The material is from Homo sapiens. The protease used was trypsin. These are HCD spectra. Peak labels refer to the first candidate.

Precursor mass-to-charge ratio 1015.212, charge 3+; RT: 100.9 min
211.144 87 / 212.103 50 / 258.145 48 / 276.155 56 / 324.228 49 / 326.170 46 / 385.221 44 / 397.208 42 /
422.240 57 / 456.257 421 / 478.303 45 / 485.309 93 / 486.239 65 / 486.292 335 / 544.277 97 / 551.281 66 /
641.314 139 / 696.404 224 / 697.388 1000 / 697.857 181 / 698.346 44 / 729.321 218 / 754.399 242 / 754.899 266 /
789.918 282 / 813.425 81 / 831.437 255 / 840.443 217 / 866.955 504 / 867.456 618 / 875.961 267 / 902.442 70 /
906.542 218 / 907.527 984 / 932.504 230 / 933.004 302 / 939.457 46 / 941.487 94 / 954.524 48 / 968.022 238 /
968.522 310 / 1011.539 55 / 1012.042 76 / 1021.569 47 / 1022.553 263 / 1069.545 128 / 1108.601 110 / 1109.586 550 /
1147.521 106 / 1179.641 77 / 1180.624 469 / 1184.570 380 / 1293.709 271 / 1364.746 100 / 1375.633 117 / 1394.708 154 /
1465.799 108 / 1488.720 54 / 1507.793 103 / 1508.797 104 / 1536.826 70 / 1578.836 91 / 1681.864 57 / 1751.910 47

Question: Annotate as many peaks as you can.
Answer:
276.155	y2
486.292	y4
697.388	y6
907.527	y8
1022.553	y9
1109.586	y10
1180.624	y11
1293.709	y12
1364.746	y13
1465.799	y14
1536.826	y15
385.221	b3
456.257	b4
813.425	b7
941.487	b8
1069.545	b10
1184.570	b11
641.314	b12^2
1394.708	b13
697.857	b13^2
1507.793	b14
754.399	b14^2
1578.836	b15
789.918	b15^2
840.443	b16^2
875.961	b17^2
932.504	b18^2
968.022	b19^2
1011.539	b20^2
258.145	y2-H2O
831.437	b16-H2O^2
866.955	b17-H2O^2
867.456	b17-NH3^2
211.144	internal PI
212.103	internal PN
324.228	internal PIL
326.170	internal DPI
397.208	internal EVAP
422.240	internal PIPN
486.239	internal PPYQ
551.281	internal PNPLQ[+0.9840]
754.899	b14^2 isotope
933.004	b18^2 isotope
968.522	b19^2 isotope
1012.042	b20^2 isotope
1508.797	b14 isotope

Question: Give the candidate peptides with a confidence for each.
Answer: REVAPPYQGADPILATALASDPIPNPLQ[+0.9840]K
Estimated probability: 98%

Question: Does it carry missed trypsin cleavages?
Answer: n = 1; after R1.